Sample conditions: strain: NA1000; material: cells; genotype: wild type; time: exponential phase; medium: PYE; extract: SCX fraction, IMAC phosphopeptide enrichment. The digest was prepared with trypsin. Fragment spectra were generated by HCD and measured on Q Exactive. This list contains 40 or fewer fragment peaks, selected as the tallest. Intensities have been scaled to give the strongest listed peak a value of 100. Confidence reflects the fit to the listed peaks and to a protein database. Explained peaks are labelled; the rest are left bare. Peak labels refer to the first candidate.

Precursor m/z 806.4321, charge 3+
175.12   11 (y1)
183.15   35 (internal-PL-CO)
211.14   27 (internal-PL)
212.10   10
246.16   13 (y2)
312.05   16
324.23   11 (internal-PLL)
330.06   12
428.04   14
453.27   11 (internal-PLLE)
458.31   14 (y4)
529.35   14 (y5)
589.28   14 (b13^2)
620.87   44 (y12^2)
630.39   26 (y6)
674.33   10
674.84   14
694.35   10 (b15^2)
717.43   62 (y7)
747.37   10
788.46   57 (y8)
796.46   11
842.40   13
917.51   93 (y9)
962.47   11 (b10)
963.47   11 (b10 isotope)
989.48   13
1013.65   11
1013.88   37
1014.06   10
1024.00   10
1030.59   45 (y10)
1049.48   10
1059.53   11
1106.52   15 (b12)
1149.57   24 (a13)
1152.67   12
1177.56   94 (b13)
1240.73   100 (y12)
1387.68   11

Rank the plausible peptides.
SRFAGESGGLSGAPLLEASTAVLAR (99%)

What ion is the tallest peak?
Identity of m/z 1240.73: y12 - the last 12 residues (PLLEASTAVLAR), charge 1+.

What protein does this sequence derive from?
Dihydroorotate dehydrogenase (quinone) (CCNA_00562, A0A0H3C744), residues 254 to 278.

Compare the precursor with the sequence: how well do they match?
+1.4 ppm, based on a calculated m/z of 806.4310.

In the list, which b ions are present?
b10, b12, b13 and b15.